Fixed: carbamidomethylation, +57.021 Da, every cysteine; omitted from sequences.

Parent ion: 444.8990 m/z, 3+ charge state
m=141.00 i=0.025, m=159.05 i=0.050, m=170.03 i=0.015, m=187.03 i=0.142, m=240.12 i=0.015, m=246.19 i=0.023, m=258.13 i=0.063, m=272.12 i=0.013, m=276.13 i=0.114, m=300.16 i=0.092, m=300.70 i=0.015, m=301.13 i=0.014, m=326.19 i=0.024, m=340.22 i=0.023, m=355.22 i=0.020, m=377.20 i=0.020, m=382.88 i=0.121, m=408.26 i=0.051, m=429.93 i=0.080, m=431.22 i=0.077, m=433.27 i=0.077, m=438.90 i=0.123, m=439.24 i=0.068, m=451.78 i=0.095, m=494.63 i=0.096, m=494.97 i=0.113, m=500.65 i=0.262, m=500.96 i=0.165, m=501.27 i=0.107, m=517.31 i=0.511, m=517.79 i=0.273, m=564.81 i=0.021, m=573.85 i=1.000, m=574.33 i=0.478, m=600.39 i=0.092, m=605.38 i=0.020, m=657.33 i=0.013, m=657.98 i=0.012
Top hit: GELMSSKPQEVK, very high, 99%
Modified residues: none; Explained intensity: 53%; Residues the ladder does not order: G1-E2, P8-E10, V11-K12
Peak annotations: a2 at 159.05, b2 at 187.03, y2 at 246.19, b3 at 300.16, y10+++ at 382.88, y7++ at 408.26, b4 at 431.22, precursor-H2O+++ at 438.90, y8++ at 451.78, y9++ at 517.31, y10-H2O++ at 564.81, y10++ at 573.85, y5 at 600.39, b6 at 605.38

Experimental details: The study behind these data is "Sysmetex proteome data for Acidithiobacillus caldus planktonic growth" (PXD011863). The sample material stems from Acidithiobacillus caldus. The sample: material: planktonic cells. Protease for the digest: trypsin. These spectra were measured on LTQ Orbitrap Elite. Expect fragment mass errors of up to 0.5 m/z.